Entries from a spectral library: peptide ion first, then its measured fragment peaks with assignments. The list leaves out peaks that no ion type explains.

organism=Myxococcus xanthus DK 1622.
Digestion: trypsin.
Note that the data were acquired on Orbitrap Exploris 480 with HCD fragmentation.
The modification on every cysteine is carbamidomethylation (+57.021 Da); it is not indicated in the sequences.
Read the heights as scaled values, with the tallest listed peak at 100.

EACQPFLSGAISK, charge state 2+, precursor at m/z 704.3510
343.107 27 b3-H2O
347.228 3 y3
360.134 7 ACQ internal
361.115 10 b3
460.269 6 y9++
471.170 6 b4-H2O
475.288 6 y5
489.185 5 b4
515.288 5 y10-H2O++
562.320 16 y6
573.305 5 PFLSGA internal
595.796 5 y11-NH3++
631.306 6 y12-NH3++
675.406 7 y7
695.353 3 precursor-H2O++
822.478 7 y8
919.524 100 y9
1029.571 3 y10-H2O
1030.556 10 y10-NH3
1047.586 7 y10
1207.608 3 y11
Probability: 99%

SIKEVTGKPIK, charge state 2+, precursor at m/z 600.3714
357.249 28 y3
500.316 100 y9++
557.331 27 b5
643.413 39 y6
742.478 41 y7
871.528 72 y8
999.620 41 y9
Probability: 99%